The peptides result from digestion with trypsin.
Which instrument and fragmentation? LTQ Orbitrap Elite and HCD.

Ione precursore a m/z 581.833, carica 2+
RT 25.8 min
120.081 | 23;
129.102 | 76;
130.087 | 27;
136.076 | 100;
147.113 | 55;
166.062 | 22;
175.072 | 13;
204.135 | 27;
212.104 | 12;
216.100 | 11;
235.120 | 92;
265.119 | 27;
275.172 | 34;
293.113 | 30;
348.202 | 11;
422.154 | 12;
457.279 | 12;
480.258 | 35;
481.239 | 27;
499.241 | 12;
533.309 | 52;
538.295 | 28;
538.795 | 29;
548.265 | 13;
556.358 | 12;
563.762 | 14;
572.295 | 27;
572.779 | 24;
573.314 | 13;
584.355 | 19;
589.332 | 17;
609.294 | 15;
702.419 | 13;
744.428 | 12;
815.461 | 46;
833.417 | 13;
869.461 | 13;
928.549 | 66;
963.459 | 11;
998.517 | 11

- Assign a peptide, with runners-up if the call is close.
  PHLAELVANAK (prob. 0.99)

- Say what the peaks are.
  b2 = 235.12, y1-H2O = 129.10, y9 = 928.55, y1 = 147.11, y10^2 = 533.31, y8 = 815.46, y1-NH3 = 130.09, y7 = 744.43, b3 = 348.20

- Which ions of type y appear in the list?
  y1, y7, y8, y9 and y10.

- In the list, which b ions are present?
  b2 and b3.

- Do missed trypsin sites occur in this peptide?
  There are none.

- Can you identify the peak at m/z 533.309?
  The annotation at m/z 533.309 is y10^2, which stands for the last 10 residues (HLAELVANAK), charge 2+.